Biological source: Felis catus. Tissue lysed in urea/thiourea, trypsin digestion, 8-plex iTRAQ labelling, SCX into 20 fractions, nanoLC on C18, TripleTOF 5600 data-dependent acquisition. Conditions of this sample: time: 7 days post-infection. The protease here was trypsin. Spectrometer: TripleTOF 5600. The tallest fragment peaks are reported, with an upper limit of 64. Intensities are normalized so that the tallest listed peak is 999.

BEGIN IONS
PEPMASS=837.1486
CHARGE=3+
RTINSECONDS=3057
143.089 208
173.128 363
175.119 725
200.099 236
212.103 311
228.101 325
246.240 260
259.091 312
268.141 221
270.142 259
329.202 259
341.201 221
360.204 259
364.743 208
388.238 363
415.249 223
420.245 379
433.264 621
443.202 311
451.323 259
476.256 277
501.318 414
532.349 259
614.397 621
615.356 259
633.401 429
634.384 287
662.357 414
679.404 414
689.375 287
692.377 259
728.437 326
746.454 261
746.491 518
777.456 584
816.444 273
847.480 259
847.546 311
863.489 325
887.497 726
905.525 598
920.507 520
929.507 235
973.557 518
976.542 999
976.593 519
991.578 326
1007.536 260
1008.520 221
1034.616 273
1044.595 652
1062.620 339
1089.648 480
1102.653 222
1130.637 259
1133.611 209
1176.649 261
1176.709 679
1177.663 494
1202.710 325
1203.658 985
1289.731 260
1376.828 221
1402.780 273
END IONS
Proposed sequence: (itraq8)-QVTITGSAASISLAQYLINVR
Reliability: confident, 99%
Modified residues: an iTRAQ 8-plex tag on the N-terminus | Monoisotopic mass: 2508.4218 Da | Precursor error: +0.8 ppm | Share of listed intensity explained: 44% | Bonds covered: 13 of 20 | Protein: K Homology domain-containing protein (PCBP2, A0ABI8A4D5) | Location: 335-355 | Species: Felis catus | Neutral mass: 2508.424 Da | Residues whose order the peaks leave open: I4-S7, A9-S12, N19-V20
Annotated peaks:
| m/z | ion |
|---|---|
| 175.12 | y1 |
| 388.24 | y3 |
| 501.32 | y4 |
| 614.40 | y5 |
| 777.46 | y6 |
| 905.53 | y7 |
| 976.54 | y8 |
| 1089.65 | y9 |
| 433.26 | b1 |
| 532.35 | b2 |
| 633.40 | b3 |
| 991.58 | b7 |
| 1062.62 | b8 |
| 887.50 | b6-NH3 |
| 973.56 | b7-H2O |
| 1044.60 | b8-H2O |
| 1203.66 | b10-NH3 |
| 1402.78 | b12-H2O |
| 1034.62 | a8 |
| 476.26 | LAQY internal |